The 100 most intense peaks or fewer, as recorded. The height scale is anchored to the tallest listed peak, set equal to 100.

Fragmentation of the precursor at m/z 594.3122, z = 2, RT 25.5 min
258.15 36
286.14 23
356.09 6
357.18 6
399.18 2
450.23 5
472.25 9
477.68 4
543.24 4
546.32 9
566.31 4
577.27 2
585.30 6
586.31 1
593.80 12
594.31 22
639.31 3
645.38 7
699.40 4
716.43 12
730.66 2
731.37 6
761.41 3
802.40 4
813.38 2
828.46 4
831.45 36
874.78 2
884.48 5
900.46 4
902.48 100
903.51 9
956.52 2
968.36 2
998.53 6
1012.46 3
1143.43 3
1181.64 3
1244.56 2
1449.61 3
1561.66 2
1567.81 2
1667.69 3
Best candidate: TLAAWRANER 99%
Modified residues: none
Theoretical neutral mass: 1186.6207 Da
Intensity explained: 63%
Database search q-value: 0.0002
Protein match: Beta-lactamase (blaOKP-A, Q6ZY77)
Location: 52-61
Neutral mass: 1186.610 Da
Fragment matches: y5 645.38 | y6 831.45 | y7 902.48 | b3 286.14 | b4 357.18 | b5 543.24 | b6 699.40 | y4-NH3 472.25 | y6-H2O 813.38 | y8-NH3 956.52 | a3 258.15 | precursor-H2O++ 585.30 | y7 isotope 903.51

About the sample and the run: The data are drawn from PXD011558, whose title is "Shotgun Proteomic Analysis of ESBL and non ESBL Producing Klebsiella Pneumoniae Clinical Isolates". The biological material was derived from Klebsiella pneumoniae subsp. pneumoniae KP5-1. Proteins were proteolysed with trypsin. The instrument was TripleTOF 5600. Fragment tolerance: 0.5 m/z.